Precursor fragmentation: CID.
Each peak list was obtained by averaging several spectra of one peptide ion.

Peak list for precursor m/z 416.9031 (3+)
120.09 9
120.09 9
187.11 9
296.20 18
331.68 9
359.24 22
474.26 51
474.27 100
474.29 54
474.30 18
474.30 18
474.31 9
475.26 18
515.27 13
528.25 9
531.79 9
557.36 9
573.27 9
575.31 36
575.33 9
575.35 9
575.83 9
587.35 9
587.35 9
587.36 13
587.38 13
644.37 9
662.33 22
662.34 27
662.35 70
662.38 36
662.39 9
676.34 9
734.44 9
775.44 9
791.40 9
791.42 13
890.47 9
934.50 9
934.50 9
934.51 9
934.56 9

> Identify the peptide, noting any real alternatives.
VSKAEFIDLAR
ID confidence: 99%

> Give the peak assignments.
b2: 187.11
b6++: 331.68
y3: 359.24
y4: 474.27
b5: 515.27
y9++: 531.79
y10++: 575.31
y5: 587.35
b6: 662.35
y6: 734.44
b7: 775.44
b8: 890.47
y8: 934.50

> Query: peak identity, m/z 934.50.
Identity of m/z 934.50: y8 - the last 8 residues (AEFIDLAR), charge 1+.

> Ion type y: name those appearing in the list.
y3, y4, y5, y6, y8, y9 and y10.

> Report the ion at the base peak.
It is y4 at m/z 474.27: the last 4 residues (DLAR), charge 1+.